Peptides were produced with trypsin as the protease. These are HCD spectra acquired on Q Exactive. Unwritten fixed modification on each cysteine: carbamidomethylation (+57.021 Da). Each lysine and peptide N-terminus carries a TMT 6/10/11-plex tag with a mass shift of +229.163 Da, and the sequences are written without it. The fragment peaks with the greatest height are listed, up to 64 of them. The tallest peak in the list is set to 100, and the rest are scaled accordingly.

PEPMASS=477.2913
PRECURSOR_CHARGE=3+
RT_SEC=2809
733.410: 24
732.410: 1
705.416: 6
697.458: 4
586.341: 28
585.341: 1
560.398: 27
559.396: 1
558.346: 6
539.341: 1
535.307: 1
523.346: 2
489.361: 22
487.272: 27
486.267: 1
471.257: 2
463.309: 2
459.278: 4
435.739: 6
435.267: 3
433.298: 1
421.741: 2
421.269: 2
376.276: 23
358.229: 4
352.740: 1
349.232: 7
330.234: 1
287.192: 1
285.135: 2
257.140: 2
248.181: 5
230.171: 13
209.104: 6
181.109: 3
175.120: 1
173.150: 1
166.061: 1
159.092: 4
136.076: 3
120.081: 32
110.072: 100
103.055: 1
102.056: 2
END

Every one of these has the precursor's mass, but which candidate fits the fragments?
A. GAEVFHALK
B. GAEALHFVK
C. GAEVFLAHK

A fits best.

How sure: 0.99
Fragment matches: 376.276 is y1+; 489.361 is y2+; 560.398 is y3+; 697.458 is y4+; 349.232 is y4++; 287.192 is b1+; 358.229 is b2+; 487.272 is b3+; 586.341 is b4+; 733.410 is b5+; 435.739 is b6++; 471.257 is b7++; 330.234 is a2+; 459.278 is a3+; 558.346 is a4+; 705.416 is a5+; 181.109 is internal-HA-CO; 209.104 is internal-HA; 257.140 is internal-FH-CO; 285.135 is internal-FH; 102.056 is imm(E); 110.072 is imm(H); 120.081 is imm(F); 230.171 is cleaved tag